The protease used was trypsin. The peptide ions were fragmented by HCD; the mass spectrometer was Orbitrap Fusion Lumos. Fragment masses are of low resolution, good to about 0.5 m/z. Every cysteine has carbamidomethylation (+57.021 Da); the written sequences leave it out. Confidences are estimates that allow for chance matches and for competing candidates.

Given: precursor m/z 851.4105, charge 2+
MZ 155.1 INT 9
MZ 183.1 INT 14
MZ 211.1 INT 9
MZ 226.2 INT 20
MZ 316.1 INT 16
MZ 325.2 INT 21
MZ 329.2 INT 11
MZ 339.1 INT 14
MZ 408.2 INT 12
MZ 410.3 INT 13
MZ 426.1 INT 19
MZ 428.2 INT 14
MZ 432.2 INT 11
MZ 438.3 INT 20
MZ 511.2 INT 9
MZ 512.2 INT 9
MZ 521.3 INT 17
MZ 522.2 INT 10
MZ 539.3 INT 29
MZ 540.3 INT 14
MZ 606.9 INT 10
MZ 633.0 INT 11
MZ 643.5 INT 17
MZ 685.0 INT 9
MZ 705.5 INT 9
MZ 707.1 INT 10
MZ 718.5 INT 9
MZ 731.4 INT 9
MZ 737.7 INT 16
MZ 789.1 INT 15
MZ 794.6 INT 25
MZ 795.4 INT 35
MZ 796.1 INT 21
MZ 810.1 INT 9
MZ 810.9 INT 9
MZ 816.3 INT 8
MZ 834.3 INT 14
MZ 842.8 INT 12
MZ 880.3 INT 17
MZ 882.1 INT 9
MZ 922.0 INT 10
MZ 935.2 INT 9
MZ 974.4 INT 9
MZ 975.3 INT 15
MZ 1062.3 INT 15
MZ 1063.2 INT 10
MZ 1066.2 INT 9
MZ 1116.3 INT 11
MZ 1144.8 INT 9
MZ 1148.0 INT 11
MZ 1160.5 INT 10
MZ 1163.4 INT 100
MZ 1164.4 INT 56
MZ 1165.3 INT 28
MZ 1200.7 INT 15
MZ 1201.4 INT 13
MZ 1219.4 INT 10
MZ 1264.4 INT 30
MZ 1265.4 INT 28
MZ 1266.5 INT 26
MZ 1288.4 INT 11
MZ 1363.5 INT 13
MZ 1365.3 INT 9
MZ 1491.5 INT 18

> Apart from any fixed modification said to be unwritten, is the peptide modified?
Yes. Modification list: a heavy SILAC label on R15.

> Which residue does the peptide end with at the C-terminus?
Arginine (R).

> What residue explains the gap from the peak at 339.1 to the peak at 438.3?
Difference 99.2, in line with valine (V) (residue mass 99.1).

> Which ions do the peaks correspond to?
880.3: y7
1066.2: y9
1163.4: y10
1264.4: y11
633.0: y11²⁺
1363.5: y12
1491.5: y13
211.1: b2
339.1: b3
438.3: b4
539.3: b5
426.1: y3-H2O
521.3: b5-H2O
183.1: a2
511.2: a5
540.3: b5 iso1
1164.4: y10 iso1
1265.4: y11 iso1

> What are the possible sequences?
#1 LPQVTPADSGEYVCR[Label:13C(6)15N(4)] (confidence 99%)

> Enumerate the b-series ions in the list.
b2, b3, b4 and b5.

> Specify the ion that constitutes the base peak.
The peak at m/z 1163.4 is assigned to y10, which represents the last 10 residues (PADSGEYVCR), charge 1+.

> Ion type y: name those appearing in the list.
y7, y9, y10, y11, y12 and y13.